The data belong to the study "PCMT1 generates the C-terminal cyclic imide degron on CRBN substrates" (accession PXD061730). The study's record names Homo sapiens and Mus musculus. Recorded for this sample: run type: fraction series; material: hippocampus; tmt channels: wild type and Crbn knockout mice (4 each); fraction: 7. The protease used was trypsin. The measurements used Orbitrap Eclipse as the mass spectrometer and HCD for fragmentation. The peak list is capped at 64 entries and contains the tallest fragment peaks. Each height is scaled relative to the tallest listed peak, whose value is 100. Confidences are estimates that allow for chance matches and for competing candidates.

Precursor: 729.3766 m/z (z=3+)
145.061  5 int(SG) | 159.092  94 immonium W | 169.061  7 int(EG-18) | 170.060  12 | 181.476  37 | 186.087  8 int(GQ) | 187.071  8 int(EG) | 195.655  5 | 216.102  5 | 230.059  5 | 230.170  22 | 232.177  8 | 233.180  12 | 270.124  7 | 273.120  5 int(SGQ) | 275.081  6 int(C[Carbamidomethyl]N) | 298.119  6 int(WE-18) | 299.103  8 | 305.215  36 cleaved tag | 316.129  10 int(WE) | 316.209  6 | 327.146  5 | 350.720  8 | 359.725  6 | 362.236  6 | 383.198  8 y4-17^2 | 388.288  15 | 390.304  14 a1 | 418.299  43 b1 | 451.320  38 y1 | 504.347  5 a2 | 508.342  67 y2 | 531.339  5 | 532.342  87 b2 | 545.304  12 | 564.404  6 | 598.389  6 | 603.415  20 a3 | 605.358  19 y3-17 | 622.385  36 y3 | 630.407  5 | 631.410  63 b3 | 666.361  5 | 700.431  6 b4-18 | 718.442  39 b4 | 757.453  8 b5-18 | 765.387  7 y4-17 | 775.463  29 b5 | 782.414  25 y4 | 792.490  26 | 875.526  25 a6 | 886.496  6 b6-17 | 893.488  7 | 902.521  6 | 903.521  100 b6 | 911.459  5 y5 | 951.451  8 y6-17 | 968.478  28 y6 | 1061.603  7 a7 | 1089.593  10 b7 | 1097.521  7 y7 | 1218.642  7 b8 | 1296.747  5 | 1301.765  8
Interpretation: [TMTpro]-INVSGQWEGEC[Carbamidomethyl]NGK[TMTpro]
Reliability: very high
PTMs: a TMTpro tag on the N-terminus, carbamidomethylation on C11 and a TMTpro tag on K14
Calculated monoisotopic mass: 2185.1083 Da
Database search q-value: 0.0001
Observed mass: 2185.108 Da
Residues the ladder does not order: none